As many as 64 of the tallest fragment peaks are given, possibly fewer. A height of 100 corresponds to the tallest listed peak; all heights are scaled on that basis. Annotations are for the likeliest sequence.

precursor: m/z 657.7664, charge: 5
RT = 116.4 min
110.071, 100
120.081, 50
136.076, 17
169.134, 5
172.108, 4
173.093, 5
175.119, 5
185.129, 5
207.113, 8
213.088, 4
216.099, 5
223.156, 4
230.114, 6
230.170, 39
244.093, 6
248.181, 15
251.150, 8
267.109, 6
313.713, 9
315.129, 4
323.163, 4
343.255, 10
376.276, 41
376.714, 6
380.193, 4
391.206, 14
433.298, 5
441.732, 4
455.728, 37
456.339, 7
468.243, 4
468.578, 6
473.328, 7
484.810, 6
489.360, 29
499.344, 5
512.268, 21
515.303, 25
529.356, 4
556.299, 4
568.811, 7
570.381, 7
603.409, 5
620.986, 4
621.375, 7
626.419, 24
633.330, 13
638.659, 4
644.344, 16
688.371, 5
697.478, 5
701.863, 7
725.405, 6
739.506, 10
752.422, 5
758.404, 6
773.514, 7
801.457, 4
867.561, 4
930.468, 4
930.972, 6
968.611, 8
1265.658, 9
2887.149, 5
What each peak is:
* 110.071 = imm(H)
* 185.129 = int AL
* 216.099 = int TN
* 223.156 = int HL-28
* 230.114 = int TQ
* 230.170 = intact tag
* 244.093 = int NE
* 251.150 = int HL
* 267.109 = int EH
* 313.713 = y3^2
* 315.129 = int NEA
* 343.255 = b1
* 376.276 = y1
* 380.193 = int HEL
* 391.206 = b5^2
* 455.728 = b6^2
* 468.243 = b10^3
* 468.578 = b10^3 13C
* 484.810 = y6^2
* 489.360 = y2
* 512.268 = b7^2
* 515.303 = b3
* 568.811 = b8^2
* 621.375 = y9^2
* 626.419 = y3
* 633.330 = b9^2
* 644.344 = b4
* 701.863 = b10^2
* 739.506 = y4
* 758.404 = b11^2
* 867.561 = y5
* 930.468 = b14^2
* 930.972 = b14^2 13C
* 968.611 = y6
* 1265.658 = b9
Sequence: [+229.1629]-LGDEHELLEHLTNEALSSVTQLHLK[+229.1629] (prob. 99%)
Mods: a TMT 6/10/11-plex tag on the N-terminus and a TMT 6/10/11-plex tag on K25 | Monoisotopic mass: 3283.7818 Da | Precursor error: +4.2 ppm | Bond coverage: 18 of 24 | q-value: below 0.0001 | Protein: Leucine-rich repeat-containing protein 42 (LRRC42, Q9Y546) | Observed mass: 3283.796 Da | Stretches of unproven order: G2-D3, T12-E14, A15-L16, S17-V19

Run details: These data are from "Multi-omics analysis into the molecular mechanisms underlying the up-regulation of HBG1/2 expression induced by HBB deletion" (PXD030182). The sample material stems from Homo sapiens. Digestion protease: trypsin. Fragmentation by HCD; spectra measured on LTQ Orbitrap.